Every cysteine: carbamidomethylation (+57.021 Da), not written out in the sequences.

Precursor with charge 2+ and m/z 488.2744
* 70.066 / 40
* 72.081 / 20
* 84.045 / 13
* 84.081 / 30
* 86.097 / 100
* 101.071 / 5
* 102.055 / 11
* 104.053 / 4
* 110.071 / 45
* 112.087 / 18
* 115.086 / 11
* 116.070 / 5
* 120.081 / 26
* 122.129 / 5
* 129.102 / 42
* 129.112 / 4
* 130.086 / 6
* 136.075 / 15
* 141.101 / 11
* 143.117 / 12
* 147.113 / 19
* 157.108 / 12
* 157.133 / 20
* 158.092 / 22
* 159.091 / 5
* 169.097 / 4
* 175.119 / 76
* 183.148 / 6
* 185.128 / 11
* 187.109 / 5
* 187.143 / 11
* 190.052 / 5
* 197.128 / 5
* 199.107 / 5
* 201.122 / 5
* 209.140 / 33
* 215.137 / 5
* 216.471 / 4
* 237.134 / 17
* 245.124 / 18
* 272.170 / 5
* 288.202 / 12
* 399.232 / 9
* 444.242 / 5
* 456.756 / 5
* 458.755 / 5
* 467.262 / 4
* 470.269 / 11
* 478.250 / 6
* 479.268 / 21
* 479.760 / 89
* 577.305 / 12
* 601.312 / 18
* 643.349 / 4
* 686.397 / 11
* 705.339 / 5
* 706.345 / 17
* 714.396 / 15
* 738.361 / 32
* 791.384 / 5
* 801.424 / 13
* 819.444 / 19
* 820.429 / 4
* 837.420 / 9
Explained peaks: 175.119 y1 | 577.305 y5 | 706.345 y6 | 819.444 y7 | 399.232 b3 | 470.269 b4 | 601.312 b5 | 714.396 b6 | 801.424 b7 | 157.108 y1-H2O | 158.092 y1-NH3 | 245.124 y2-NH3 | 129.112 a1 | 686.397 a6 | 479.268 p-H2O++ | 479.760 p-NH3++ | 201.122 int. LS | 84.045 E-H2O immonium | 86.097 L/I immonium | 102.055 E immonium | 104.053 M immonium | 112.087 R-NH3 immonium
Peptide: RLEAMLSR
Confidence in the match: 99%
Mods: none; Elemental formula: C40H74N14O12S; Mass error: +1.1 ppm; Share of listed intensity explained: 49%; Cleavages seen: 7 of 7; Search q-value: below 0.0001; Neutral mass: 974.534 Da

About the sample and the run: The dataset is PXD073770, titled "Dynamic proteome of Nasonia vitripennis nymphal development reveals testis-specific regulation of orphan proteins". The sample was prepared from Nasonia vitripennis. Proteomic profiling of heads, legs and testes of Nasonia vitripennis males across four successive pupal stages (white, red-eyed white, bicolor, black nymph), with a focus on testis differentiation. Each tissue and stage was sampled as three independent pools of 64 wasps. Enzyme used for proteolysis: trypsin. MS used: Q Exactive HF.